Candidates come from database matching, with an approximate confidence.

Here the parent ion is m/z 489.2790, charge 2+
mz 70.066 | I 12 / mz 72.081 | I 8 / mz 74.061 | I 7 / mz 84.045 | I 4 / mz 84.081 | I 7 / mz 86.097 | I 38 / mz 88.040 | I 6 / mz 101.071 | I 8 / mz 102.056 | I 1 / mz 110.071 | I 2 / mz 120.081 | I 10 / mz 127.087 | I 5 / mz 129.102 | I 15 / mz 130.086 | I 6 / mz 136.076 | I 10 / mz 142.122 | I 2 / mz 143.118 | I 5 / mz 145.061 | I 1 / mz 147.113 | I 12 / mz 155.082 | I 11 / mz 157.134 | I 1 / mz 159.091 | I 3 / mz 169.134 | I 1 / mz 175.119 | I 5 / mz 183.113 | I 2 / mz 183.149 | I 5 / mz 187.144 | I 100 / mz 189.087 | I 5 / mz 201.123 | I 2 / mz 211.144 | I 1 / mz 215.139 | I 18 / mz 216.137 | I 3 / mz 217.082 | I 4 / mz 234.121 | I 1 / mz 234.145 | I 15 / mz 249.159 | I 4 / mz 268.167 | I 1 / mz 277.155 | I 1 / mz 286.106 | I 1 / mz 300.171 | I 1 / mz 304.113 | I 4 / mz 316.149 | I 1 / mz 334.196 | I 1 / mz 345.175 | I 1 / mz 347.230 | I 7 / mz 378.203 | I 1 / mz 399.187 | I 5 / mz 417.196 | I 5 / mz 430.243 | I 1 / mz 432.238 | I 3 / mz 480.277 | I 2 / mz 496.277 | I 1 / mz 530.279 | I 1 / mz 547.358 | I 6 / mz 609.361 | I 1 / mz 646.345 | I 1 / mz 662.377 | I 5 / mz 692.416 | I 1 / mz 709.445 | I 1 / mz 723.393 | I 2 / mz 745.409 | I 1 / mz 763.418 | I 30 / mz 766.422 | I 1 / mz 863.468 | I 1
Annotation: y1 +K (147.113), y2 +S (234.145), y3 +L (347.230), y6 +DSL (662.377), y7 +T (763.418), b2 +TL (215.139), y1-H2O (129.102), y1-NH3 (130.086), y2-H2O (216.137), y7-H2O (745.409), y8-NH3^2 (430.243), a1 (74.061), a2 (187.144), prec-H2O^2 (480.277), SL-H2O internal (183.113), TD-CO internal (189.087), SL internal (201.123), TD internal (217.082), TDS-H2O internal (286.106), TDS internal (304.113), DSL internal (316.149), LTDS internal (417.196), Imm-K-NH3 (84.081), Imm-L/I (86.097), Imm-D (88.040)
Proposed peptide: TLTDSLLSK, probability 0.99
Mods: none
Molecular formula: C42H76N10O16
Precursor error: -0.6 ppm
Backbone bonds with an ion: 5 of 8
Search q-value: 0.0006
Protein match: Elongation factor 2 (BJF96_g2398, A0A2J8CTE7)
Protein positions: 34-42

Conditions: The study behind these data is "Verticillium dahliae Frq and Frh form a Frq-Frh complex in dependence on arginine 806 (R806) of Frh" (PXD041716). Sample organism: Verticillium dahliae JR2. Mycelia grown 2 days in simulated xylem medium in light; GFP-trap pull-down; chloroform-methanol extraction; trypsin digestion with RapiGest; StageTip cleanup; LC-MS/MS on Q Exactive HF (HCD); MaxQuant/Perseus label-free analysis. Proteins were subjected to digestion with trypsin. The data come from Q Exactive HF. Fragment peaks have been charge-reduced to 1+ wherever their charge could be determined.